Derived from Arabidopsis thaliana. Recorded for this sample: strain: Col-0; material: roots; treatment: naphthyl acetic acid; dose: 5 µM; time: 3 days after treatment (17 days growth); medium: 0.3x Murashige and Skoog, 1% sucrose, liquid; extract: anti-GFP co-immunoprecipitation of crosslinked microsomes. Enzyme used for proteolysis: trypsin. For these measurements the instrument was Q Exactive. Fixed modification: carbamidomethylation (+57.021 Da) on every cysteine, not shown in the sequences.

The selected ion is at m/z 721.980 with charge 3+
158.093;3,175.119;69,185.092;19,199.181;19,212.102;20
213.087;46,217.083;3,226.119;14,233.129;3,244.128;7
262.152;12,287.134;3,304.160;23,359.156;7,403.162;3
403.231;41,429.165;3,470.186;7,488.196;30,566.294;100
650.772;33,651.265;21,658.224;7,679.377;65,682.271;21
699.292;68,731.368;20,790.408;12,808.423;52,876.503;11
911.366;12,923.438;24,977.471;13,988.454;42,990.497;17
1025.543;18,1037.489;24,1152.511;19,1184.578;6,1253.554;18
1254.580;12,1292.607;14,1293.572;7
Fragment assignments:
m/z 175.119: y1
m/z 304.160: y2
m/z 403.231: y3
m/z 566.294: y4
m/z 679.377: y5
m/z 808.423: y6
m/z 923.438: y7
m/z 1037.489: y8
m/z 1152.511: y9
m/z 1253.554: y10
m/z 244.128: b2
m/z 359.156: b3
m/z 488.196: b4
m/z 699.292: b6
m/z 911.366: b8
m/z 158.093: y1-NH3
m/z 287.134: y2-NH3
m/z 790.408: y6-H2O
m/z 226.119: b2-H2O
m/z 470.186: b4-H2O
m/z 682.271: b6-NH3
m/z 185.092: PD-CO internal
m/z 212.102: PN internal
m/z 213.087: PD internal
m/z 217.083: DT internal
Best match: KDDEPNPDTDNDELYVER [0.99]
Modified residues: none | Formula: C89H134N24O39 | Calculated mass: 2162.9240 Da | Intensity explained: 73% | Backbone bonds with an ion: 14 of 17 | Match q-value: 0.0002 | Measured neutral mass: 2162.918 Da